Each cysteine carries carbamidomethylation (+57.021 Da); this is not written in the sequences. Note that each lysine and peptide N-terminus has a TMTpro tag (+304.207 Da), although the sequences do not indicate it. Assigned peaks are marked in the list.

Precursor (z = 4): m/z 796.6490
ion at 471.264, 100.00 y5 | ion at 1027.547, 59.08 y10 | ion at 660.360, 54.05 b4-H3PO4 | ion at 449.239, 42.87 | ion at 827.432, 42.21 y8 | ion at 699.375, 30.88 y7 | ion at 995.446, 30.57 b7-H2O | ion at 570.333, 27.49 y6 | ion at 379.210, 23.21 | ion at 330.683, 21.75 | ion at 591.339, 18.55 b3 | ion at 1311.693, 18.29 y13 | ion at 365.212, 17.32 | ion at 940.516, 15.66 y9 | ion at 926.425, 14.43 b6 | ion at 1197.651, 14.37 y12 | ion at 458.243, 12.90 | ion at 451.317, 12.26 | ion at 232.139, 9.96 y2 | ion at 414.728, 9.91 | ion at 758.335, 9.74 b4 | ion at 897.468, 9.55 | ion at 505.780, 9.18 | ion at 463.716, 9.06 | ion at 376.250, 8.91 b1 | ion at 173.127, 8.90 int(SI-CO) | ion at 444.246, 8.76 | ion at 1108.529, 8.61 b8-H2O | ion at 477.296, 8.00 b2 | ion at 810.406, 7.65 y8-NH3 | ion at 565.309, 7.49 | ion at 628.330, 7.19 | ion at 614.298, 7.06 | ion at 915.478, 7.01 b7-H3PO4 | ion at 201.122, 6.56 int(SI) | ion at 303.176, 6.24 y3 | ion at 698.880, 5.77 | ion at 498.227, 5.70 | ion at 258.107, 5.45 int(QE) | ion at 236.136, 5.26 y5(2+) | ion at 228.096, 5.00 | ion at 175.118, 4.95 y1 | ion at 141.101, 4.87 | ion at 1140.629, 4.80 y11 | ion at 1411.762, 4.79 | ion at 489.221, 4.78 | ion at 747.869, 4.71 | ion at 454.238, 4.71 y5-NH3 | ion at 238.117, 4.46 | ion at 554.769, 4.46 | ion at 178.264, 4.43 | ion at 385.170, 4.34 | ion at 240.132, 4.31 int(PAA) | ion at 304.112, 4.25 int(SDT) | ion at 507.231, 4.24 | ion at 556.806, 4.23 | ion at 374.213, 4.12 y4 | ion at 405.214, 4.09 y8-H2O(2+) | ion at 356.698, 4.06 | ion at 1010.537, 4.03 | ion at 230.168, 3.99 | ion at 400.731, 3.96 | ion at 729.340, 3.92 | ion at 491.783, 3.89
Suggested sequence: ATNS(ph)PASITGSVSDTVNGISIQEVPAAGR 99%
Formula: C124[13C]7H221N36[15N]2O51P
Mass error: -3.5 ppm
Share of listed intensity explained: 66%
Backbone bonds with an ion: 18 of 28
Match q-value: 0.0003
Precursor neutral mass: 3182.567 Da
Order taken from the database: P5-A6, S7-V16

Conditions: Peptides were produced with trypsin as the protease. These are HCD spectra.